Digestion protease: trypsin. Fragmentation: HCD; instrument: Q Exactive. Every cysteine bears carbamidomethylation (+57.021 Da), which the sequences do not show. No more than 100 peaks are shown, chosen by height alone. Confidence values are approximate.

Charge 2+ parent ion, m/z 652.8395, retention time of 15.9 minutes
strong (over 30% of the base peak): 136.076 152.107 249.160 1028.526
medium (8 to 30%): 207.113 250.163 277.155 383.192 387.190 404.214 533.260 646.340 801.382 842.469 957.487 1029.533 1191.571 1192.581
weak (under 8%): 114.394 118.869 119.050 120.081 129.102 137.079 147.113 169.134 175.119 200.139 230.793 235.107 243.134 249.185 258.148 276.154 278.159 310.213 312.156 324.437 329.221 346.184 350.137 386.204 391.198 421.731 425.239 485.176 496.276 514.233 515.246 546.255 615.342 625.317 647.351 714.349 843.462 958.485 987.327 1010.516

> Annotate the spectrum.
147.113 y1 +K; 276.154 y2 +E; 404.214 y3 +Q; 533.260 y4 +E; 646.340 y5 +L; 842.469 y6 +K(cr); 421.731 y6(2+); 957.487 y7 +D; 1028.526 y8 +A; 277.155 b2 +IY; 129.102 y1-18; 258.148 y2-18; 386.204 y3-18; 387.190 y3-17; 515.246 y4-18; 1010.516 y8-18; 249.160 a2; 207.113 int(YA-28); 235.107 int(YA); 243.134 int(LE); 310.213 int(K(cr)L); 312.156 int(DK(cr)); 350.137 int(YAD); 383.192 int(ADK(cr)); 425.239 int(DK(cr)L); 496.276 int(ADK(cr)L); 546.255 int(YADK(cr)); 136.076 immonium Y; 137.079 immonium Y isotope; 250.163 a2 isotope; 278.159 b2 isotope; 958.485 y7 isotope; 1029.533 y8 isotope

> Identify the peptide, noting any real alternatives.
IYADK(cr)LEQEK (confidence 99%)

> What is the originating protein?
2-oxoglutarate dehydrogenase E1 component (sucA, P0AFG5), residues 486 to 495.

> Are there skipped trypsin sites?
None present.

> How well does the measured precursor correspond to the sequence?
The theoretical value, m/z 652.8403, yields a relative error of -1.2 ppm.

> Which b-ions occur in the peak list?
b2.